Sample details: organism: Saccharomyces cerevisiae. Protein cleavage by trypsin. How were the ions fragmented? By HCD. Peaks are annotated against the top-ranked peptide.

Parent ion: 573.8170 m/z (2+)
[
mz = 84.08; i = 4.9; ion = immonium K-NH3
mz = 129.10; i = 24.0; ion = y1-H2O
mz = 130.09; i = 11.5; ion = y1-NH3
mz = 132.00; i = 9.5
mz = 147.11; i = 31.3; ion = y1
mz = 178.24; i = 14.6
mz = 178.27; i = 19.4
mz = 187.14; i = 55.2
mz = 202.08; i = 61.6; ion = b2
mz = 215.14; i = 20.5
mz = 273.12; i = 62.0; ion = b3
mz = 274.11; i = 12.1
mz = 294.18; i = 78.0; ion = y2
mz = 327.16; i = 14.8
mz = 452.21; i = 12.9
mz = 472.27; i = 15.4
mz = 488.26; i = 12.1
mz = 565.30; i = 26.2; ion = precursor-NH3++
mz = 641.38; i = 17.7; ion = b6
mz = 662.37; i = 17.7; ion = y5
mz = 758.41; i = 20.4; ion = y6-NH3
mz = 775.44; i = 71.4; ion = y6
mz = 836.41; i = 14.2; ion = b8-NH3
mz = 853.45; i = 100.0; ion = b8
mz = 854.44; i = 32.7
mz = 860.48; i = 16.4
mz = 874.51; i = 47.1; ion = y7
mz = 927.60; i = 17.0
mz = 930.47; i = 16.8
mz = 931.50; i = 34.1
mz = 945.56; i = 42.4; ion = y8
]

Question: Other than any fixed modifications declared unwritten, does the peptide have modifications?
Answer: No, none to report.

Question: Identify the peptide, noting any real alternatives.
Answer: {"SNAVIRPDFK": "99%"}

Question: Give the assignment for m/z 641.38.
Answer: The annotation at m/z 641.38 is b6, which stands for the first 6 residues (SNAVIR), charge 1+.

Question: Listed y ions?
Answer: y1, y2, y5, y6, y7 and y8.

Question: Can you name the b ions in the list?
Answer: b2, b3, b6 and b8.